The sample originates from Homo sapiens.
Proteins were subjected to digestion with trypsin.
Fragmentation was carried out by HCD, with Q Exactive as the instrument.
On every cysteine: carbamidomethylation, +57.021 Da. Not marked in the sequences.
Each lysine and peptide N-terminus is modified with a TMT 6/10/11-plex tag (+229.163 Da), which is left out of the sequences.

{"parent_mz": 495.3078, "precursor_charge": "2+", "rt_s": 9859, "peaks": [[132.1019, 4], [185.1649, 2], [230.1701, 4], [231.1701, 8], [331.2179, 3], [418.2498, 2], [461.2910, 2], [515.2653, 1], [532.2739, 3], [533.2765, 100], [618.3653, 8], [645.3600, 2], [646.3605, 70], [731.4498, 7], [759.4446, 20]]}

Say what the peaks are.
- y1, 132.1019
- tag ion, 230.1701
- y2, 231.1701
- b1, 331.2179
- b2, 418.2498
- b3-H2O, 515.2653
- b3, 533.2765
- a4, 618.3653
- b4, 646.3605
- a5, 731.4498
- b5, 759.4446

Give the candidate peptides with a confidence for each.
TSDLIVL
Confidence in the match: near certain, 99%

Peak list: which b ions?
b1, b2, b3, b4 and b5.

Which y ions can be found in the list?
y1 and y2.

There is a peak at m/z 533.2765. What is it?
m/z 533.2765 corresponds to b3, i.e. the first 3 residues (TSD), charge 1+.